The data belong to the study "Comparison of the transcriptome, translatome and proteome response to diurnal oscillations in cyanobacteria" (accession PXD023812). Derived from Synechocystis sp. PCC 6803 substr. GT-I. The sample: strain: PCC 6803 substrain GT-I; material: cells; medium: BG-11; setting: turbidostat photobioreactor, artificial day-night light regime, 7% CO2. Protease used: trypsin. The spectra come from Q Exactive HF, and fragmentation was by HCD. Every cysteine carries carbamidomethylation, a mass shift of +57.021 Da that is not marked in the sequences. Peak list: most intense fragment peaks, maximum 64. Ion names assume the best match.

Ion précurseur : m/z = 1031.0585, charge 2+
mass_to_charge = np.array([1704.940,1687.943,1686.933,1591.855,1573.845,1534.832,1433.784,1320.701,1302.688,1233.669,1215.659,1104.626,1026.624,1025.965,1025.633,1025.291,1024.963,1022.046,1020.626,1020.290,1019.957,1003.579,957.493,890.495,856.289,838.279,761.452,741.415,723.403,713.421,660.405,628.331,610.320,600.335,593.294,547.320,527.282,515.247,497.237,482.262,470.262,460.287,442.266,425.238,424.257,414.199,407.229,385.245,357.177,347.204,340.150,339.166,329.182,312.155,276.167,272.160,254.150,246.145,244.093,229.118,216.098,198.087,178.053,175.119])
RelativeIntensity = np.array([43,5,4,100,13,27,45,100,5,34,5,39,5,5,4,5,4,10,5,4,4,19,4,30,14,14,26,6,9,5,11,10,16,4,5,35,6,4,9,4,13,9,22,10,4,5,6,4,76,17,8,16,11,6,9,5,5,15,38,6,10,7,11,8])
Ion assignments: 175.119 (y1); 276.167 (y2); 347.204 (y3); 460.287 (y4); 547.320 (y5); 660.405 (y6); 761.452 (y7); 890.495 (y8); 1003.579 (y9); 1104.626 (y10); 1233.669 (y11); 1320.701 (y12); 1433.784 (y13); 1534.832 (y14); 1591.855 (y15); 1704.940 (y16); 229.118 (b2); 357.177 (b3); 470.262 (b4); 527.282 (b5); 628.331 (b6); 741.415 (b7); 957.493 (b9); 1215.659 (y11-H2O); 1302.688 (y12-H2O); 1573.845 (y15-H2O); 1686.933 (y16-H2O); 339.166 (b3-H2O); 340.150 (b3-NH3); 610.320 (b6-H2O); 723.403 (b7-H2O); 329.182 (a3); 442.266 (a4); 600.335 (a6); 713.421 (a7); 1022.046 (precursor-H2O++); 216.098 (internal N[Deamidated]Q-CO); 244.093 (internal N[Deamidated]Q); 254.150 (internal IGT-H2O); 272.160 (internal IGT); 385.245 (internal IGTL); 414.199 (internal N[Deamidated]QIG); 1687.943 (y16-H2O M+1)
Peptide: LN[Deamidated]QIGTLSETLETISLATR
Conf.: 0.95
Modifications: deamidation on N2
Formula: C88H153N23O33
Monoisotopic mass: 2060.1001 Da
Error: +1.1 ppm
Matched intensity: 86%
Bonds covered: 17 of 18
Stretches of unproven order: L1-N2